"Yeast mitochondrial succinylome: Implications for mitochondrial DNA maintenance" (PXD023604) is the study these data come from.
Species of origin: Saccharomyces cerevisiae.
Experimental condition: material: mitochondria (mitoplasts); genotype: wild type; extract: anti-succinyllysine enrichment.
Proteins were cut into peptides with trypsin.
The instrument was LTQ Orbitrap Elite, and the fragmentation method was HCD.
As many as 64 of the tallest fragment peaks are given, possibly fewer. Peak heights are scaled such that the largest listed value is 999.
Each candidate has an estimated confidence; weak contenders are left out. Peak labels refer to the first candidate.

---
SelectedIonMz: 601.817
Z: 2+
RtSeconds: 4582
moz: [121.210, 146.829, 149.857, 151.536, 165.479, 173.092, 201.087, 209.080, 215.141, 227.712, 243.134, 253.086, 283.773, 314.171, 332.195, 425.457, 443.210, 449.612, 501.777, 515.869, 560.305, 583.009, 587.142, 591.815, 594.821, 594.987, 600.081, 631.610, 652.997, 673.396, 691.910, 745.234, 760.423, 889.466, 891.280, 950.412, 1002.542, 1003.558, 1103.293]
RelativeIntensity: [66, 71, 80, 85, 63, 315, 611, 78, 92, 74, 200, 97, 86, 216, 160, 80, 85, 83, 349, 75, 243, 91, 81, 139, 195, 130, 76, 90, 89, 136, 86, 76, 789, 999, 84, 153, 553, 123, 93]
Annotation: 332.195 -> y3 +NAK; 560.305 -> y4 +K[+100.0160]; 673.396 -> y5 +I; 760.423 -> y6 +S; 889.466 -> y7 +E; 1002.542 -> y8 +I; 501.777 -> y8^2+; 201.087 -> b2 +AE; 314.171 -> b3 +I; 443.210 -> b4 +E; 173.092 -> a2; 215.141 -> int EI-CO; 243.134 -> int EI
Potential peptides:
  AEIESIK[+100.0160]NAK 85%
  AEIESIKNAK[+100.0160] 15%
Formula: C51H87N13O20
Calculated mass: 1201.6190 Da
Bonds covered: 6 of 9
Protein's organism: Saccharomyces cerevisiae
Residues whose order the peaks leave open: A1-E2, N8-K10